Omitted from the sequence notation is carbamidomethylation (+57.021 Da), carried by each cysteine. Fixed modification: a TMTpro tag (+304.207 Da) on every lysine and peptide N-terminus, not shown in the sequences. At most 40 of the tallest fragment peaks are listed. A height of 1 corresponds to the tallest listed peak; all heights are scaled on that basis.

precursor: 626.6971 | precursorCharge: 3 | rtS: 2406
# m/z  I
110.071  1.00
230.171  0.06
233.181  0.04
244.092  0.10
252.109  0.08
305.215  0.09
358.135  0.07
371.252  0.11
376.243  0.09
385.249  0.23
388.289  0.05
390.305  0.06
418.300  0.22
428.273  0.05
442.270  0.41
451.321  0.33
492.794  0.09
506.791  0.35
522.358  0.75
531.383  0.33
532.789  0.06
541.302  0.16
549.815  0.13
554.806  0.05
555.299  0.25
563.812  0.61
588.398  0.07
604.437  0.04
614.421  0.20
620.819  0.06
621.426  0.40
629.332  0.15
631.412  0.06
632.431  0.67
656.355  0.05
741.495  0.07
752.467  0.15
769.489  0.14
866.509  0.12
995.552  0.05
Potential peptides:
  LLTHNENMVAK [99%]
Calculated monoisotopic mass: 1877.0690 Da; Share of listed intensity explained: 88%; Backbone bonds with an ion: 10 of 10; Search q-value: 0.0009; Protein: Large ribosomal subunit protein uL1 (RPL10A, P62906); Position in protein: 137-147; Organism: Homo sapiens; Residues the ladder does not order: none
Identified fragments: y1 at 451.321, y2 at 522.358, y3 at 621.426, y4 at 752.467, y5 at 866.509, y6 at 995.552, y7²⁺ at 555.299, b1 at 418.300, b2 at 531.383, b3 at 632.431, b4 at 769.489, b4²⁺ at 385.249, b5²⁺ at 442.270, b6²⁺ at 506.791, b7²⁺ at 563.812, b8²⁺ at 629.332, b3-H2O at 614.421, b4-H2O²⁺ at 376.243, b7-H2O²⁺ at 554.806, b8-NH3²⁺ at 620.819, a1 at 390.305, a3 at 604.437, a4 at 741.495, internal NE at 244.092, internal HN at 252.109, internal NEN at 358.135, H immonium at 110.071, intact tag at 305.215

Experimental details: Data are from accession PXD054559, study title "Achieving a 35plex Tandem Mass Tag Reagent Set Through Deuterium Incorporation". The specimen is from Homo sapiens. Sample details: material: cells. Proteins were digested with trypsin. Fragmentation mode: HCD.